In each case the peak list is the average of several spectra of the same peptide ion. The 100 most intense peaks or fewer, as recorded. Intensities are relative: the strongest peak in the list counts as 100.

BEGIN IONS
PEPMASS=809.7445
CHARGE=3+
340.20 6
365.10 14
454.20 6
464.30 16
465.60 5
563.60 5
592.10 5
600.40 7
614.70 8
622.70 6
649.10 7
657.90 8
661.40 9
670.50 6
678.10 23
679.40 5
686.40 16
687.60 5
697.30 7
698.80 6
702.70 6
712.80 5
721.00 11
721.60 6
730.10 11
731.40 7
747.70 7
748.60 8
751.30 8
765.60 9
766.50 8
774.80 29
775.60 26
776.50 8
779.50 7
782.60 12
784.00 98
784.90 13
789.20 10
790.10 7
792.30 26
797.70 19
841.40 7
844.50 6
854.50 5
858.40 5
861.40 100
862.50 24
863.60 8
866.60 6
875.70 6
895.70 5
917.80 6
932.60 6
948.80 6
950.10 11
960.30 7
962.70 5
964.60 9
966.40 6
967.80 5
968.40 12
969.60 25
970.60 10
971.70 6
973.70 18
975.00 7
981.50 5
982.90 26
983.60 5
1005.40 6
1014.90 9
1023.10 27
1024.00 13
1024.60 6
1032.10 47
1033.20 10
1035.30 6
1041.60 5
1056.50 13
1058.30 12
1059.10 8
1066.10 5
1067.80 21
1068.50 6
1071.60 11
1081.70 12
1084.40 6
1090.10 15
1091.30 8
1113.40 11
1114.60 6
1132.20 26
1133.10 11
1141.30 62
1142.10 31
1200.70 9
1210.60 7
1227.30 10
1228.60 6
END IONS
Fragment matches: 861.40 (b(7)), 784.00 (y(14) 2+), 1141.30 (b(20) 2+), 1032.10 (b(18) 2+), 1023.10 (b(18)-H2O 2+), 982.90 (b(17) 2+), 1132.20 (b(20)-H2O 2+), 969.60 (y(8)), 862.50 (b(7) isotope), 1067.80 (b(19) 2+), 686.40 (b(12) 2+), 464.30 (y(4)), 365.10 (y(3)), 1056.50 (y(9)), 1113.40 (y(10)), 1071.60 (b(9)), 721.00 (b(13)-H2O 2+), 730.10 (b(13) 2+), 970.60 (y(8) isotope), 1200.70 (b(10)), 661.40 (b(5) or y(6)-NH3), 657.90 (b(11) 2+), 1114.60 (y(10) isotope)
Sequence: RFLDESLPLENGSYQDVVAFK - firm, 99%
Calculated monoisotopic mass: 2426.2118 Da
Share of listed intensity explained: 47%
From protein: Malate synthase G (glcB, P37330)
Protein positions: 172-192
Organism: Escherichia coli
Residues the ladder does not order: R1-L7, P8-L9, Y14-V17

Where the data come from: Derived from Escherichia coli. Acquired with CID fragmentation. MS2 resolution: low (0.5 m/z tolerance).